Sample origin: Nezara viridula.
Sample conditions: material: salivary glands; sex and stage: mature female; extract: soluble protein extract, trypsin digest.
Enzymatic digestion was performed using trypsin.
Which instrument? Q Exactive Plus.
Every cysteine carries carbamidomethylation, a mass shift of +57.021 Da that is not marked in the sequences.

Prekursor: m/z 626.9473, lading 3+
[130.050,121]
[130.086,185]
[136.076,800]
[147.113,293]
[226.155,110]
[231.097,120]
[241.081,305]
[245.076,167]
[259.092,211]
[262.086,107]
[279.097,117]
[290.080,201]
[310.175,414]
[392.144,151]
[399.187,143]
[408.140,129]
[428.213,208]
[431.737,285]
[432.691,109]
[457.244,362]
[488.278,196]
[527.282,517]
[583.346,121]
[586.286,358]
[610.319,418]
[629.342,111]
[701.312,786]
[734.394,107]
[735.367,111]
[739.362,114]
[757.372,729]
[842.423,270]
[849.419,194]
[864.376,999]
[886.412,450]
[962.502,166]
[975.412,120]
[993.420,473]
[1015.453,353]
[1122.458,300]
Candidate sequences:
1. KPSDVTEEEYDEFYK [confident]
Matched intensity: 83%
Backbone bonds with an ion: 11 of 14
Species: Nezara viridula
Measured neutral mass: 1877.820 Da
Interpreted peaks:
- y1, 147.113
- y2, 310.175
- y3, 457.244
- y4, 586.286
- y5, 701.312
- y6, 864.376
- y6 2+, 432.691
- y7, 993.420
- y8, 1122.458
- b2, 226.155
- b4, 428.213
- b5, 527.282
- b7, 757.372
- b8, 886.412
- b9, 1015.453
- y1-NH3, 130.086
- y7-H2O, 975.412
- b6-H2O, 610.319
- b7-H2O, 739.362
- internal TE, 231.097
- internal EE-H2O, 241.081
- internal DE, 245.076
- internal EE, 259.092
- internal YD, 279.097
- internal DEF, 392.144
- internal PSDV, 399.187
- internal EYD, 408.140
- imm. Y, 136.076